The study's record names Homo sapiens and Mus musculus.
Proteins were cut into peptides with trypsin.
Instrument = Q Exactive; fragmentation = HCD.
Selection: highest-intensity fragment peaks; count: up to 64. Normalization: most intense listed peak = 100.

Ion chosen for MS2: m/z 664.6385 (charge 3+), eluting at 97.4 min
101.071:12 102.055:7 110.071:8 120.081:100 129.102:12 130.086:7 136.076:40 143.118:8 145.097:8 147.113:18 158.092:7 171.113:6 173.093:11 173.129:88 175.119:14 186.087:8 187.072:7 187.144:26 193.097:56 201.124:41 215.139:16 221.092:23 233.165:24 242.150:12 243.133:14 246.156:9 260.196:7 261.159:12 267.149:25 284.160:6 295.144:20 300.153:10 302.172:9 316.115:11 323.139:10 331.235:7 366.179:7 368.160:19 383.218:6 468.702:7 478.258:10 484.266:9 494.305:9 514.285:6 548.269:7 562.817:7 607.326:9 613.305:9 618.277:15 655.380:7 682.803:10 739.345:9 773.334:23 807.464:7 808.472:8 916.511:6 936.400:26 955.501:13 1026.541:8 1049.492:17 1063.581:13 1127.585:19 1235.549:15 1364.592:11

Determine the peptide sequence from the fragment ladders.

The precursor ion (m/z 664.6385, charge 3+) has a neutral mass of 1990.894 Da.

For the y series, read from the C-terminus and start from water plus a proton (19.018):
y1 175.119: +156.101 = R
y2 246.156: +71.037 = A
y3 383.218: +137.062 = H
y4 484.266: +101.048 = T
y5 613.305: +129.039 = E
y6 773.334: +160.029 = C(+57.02)
y7 936.400: +163.066 = Y
y8 1049.492: +113.092 = L/I
y10 1235.549: +186.057 = tentatively A + D, or E + G, order unknown
y11 1364.592: +129.043 = E
What remains between the final y ion and the whole peptide (MH+)? 627.31 = unidentified residues

b series from the N-terminal end, starting value H+ (1.007):
b2 221.092: +220.085 = tentatively G + Y, order unknown
b3 368.160: +147.068 = F

b 368.160 plus y 1364.592 differs from the neutral mass plus two protons by 260.16 = tentatively F + L/I, order unknown

These steps get as far as {220.085}F{260.16}E{186.057}LYC(+57.02)ETHAR, leaving the gaps open. Read L as L or I.

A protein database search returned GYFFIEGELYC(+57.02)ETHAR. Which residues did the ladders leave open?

220.085: GY, 220.085 by calculation
260.16: FI, 260.152 by calculation
186.057: GE, 186.064 by calculation
Calculated mass 1990.888 Da; observed 1990.894 Da.

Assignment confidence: high
Fragment annotation:
120.081,imm. F
193.097,a2
136.076,imm. Y
936.400,y7
267.149,int FF-CO
233.165,int FI-CO
221.092,b2
773.334,y6
295.144,int FF
368.160,b3
1049.492,y8
215.139,int IE-CO
1235.549,y10
618.277,y10^2
175.119,y1
243.133,int IE
261.159,int FI
1364.592,y11
316.115,int EGE
682.803,y11^2
300.153,int IEG
246.156,y2
613.305,y5
484.266,y4
739.345,y12^2
110.071,imm. H
102.055,imm. E
187.072,int EG
468.702,y7^2
158.092,y1-NH3
383.218,y3